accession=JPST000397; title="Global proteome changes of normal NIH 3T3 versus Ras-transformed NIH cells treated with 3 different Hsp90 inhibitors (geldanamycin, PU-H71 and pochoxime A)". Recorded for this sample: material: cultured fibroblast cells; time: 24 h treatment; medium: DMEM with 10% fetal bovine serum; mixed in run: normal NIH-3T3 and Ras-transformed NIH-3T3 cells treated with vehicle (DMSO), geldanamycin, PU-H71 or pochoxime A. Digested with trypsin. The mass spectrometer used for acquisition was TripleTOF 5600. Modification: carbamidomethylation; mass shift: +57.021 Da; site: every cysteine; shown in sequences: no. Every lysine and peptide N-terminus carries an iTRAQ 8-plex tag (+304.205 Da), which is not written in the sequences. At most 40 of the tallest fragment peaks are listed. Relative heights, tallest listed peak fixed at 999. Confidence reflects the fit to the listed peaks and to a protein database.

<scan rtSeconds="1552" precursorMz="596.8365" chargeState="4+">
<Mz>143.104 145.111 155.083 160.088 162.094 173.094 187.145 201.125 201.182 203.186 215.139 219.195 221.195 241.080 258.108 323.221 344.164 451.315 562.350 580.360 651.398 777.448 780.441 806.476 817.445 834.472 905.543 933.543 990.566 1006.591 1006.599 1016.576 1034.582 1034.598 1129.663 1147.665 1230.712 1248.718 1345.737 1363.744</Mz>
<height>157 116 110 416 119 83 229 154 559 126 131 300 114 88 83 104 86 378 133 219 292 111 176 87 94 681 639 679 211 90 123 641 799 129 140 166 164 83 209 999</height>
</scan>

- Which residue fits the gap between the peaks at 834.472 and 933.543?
  Difference 99.071, in line with valine (V) (residue mass 99.068).

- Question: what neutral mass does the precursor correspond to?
  The calculation (m/z − 1.00728) × 4 returns 2383.317 Da.

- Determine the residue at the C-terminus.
  Lysine, K.

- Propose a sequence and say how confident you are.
  RSTQGVTLTDLQEAEK (near certain, 99%)

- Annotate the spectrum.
  m/z 1363.744: b10
m/z 1034.582: b7
m/z 834.472: b5
m/z 933.543: b6
m/z 1016.576: b7-H2O
m/z 905.543: a6
m/z 451.315: y1
m/z 651.398: y3
m/z 187.145: internal TL-CO
m/z 580.360: y2
m/z 1345.737: b10-H2O
m/z 780.441: y4
m/z 1147.665: b8
m/z 1230.712: b9-H2O
m/z 201.125: internal VT
m/z 1129.663: b8-H2O
m/z 562.350: y2-H2O
m/z 215.139: internal TL
m/z 777.448: b4
m/z 817.445: b5-NH3
m/z 1006.591: a7
m/z 806.476: a5
m/z 1248.718: b9
m/z 258.108: internal QE